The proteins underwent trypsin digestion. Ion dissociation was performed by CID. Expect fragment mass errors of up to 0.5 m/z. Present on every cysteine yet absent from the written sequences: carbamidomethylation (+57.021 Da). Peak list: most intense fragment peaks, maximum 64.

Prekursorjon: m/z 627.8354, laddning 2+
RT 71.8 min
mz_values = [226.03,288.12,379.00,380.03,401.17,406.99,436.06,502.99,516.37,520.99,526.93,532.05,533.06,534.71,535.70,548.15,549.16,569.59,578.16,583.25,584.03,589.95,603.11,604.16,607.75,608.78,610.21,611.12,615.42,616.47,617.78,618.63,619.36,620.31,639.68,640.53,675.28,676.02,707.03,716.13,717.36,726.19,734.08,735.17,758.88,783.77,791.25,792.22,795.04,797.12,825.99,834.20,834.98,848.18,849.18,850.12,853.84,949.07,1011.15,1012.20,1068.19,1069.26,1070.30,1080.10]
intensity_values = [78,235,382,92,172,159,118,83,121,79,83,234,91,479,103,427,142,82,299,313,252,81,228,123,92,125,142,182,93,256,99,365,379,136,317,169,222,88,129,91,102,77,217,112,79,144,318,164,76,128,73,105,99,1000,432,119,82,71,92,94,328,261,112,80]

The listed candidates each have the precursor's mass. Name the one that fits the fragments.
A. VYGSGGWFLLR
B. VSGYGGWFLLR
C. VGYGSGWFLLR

VSGYGGWFLLR, listed as B.

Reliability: 0.99
Identified fragments:
- 848.18: y7
- 534.71: y9 2+
- 849.18: y7 13C
- 548.15: y4
- 379.00: a4
- 618.63: p-H2O 2+
- 1068.19: y9
- 791.25: y6
- 578.16: y10 2+
- 1069.26: y9 13C
- 288.12: y2
- 734.08: y5
- 401.17: y3
- 792.22: y6 13C
- 406.99: b4
- 549.16: y4 13C
- 707.03: b7
- 735.17: y5 13C
- 502.99: b6-H2O
- 520.99: b6
- 226.03: b3-H2O
- 949.07: b9-H2O